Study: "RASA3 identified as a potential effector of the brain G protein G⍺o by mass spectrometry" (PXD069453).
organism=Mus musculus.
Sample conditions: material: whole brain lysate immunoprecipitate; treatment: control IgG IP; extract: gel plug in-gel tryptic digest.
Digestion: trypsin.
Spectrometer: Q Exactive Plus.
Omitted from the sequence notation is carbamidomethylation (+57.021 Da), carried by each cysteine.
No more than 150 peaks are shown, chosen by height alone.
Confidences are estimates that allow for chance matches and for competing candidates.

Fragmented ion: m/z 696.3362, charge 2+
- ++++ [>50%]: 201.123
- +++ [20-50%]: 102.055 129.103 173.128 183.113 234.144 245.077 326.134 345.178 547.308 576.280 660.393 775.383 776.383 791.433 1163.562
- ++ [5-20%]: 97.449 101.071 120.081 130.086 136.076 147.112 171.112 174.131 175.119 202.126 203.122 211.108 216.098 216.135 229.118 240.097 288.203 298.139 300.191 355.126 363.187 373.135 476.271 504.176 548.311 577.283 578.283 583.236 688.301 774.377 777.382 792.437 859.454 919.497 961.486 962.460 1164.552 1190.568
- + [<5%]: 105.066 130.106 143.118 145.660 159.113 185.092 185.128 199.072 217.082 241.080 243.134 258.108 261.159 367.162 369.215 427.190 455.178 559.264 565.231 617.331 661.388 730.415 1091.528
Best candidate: EVDEQMLAIQ[+0.9840]SK
Match confidence: firm, 99%
Mods: deamidation on Q10; Theoretical neutral mass: 1390.6650 Da; Matched intensity: 59%; Bond coverage: 9 of 11; Species: Mus musculus; Neutral mass: 1390.658 Da
Peak labels:
101.07	Q immonium
102.06	a1
129.10	y1-18
130.09	y1-17
130.11	y1-18 isotope
147.11	y1
185.13	internal LA
199.07	internal Q[+0.9840]S-18
201.12	a2
202.13	a2 isotope
211.11	b2-18
216.14	y2-18
217.08	internal Q[+0.9840]S
229.12	b2
234.14	y2
240.10	internal EQ-18
243.13	internal IQ[+0.9840]
245.08	internal DE
258.11	internal EQ
326.13	b3-18
345.18	y3-18
355.13	internal DEQ-18
363.19	y3
373.14	internal DEQ
455.18	b4-18
476.27	y4
504.18	internal DEQM
547.31	y5
548.31	y5 isotope
583.24	b5-18
660.39	y6
791.43	y7
792.44	y7 isotope
919.50	y8
1163.56	y10